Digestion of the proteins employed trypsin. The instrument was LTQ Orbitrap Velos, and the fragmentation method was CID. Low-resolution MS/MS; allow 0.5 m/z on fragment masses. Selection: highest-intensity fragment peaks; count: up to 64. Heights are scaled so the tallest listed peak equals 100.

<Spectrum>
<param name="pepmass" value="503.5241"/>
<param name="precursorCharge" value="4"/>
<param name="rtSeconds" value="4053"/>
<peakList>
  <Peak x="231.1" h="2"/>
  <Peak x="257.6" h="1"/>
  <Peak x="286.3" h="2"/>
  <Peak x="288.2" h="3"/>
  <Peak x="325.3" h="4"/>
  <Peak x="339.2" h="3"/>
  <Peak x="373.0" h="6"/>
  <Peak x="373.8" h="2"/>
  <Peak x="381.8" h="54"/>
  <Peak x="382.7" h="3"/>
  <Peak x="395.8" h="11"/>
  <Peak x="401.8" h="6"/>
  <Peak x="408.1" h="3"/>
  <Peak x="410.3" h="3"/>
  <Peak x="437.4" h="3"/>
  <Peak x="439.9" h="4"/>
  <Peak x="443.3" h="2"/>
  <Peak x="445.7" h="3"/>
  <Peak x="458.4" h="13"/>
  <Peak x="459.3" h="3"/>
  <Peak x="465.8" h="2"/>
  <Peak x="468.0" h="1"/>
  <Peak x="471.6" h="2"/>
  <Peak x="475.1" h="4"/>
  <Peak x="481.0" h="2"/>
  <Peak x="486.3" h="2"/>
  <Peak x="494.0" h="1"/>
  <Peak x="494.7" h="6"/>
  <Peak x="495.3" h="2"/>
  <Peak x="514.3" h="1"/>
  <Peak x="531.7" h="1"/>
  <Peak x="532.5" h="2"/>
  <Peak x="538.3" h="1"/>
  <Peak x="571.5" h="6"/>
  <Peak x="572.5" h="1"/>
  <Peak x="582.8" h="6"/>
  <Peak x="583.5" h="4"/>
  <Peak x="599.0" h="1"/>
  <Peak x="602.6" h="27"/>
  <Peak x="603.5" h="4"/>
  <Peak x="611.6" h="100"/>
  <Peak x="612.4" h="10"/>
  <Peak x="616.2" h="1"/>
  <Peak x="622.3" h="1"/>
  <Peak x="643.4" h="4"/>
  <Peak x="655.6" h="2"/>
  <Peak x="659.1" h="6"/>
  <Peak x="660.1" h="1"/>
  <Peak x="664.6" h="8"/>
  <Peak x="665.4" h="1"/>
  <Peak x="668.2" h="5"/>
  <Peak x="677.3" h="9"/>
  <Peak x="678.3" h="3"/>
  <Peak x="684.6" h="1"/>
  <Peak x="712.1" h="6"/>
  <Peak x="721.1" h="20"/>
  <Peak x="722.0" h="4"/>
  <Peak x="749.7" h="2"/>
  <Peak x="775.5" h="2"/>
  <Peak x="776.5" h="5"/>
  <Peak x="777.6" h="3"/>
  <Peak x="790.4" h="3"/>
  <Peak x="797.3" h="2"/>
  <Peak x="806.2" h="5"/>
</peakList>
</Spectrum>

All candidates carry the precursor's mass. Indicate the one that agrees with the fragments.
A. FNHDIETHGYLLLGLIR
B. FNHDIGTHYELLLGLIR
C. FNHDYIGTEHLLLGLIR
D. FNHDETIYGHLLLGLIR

The answer is FNHDYIGTEHLLLGLIR, option C. b and y ions matched: 18 for A, 18 for B, 30 for C and 21 for D.

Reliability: very strong
Fragment annotation: 288.2 -> y2, 458.4 -> y4, 571.5 -> y5, 611.6 -> y11(2+), 668.2 -> y12(2+), 677.3 -> b5, 790.4 -> b6, 395.8 -> b6(2+), 664.6 -> b11(2+), 721.1 -> b12(2+), 806.2 -> b14(2+), 602.6 -> y11-18(2+), 459.3 -> y4 iso1, 572.5 -> y5 iso1, 678.3 -> b5 iso1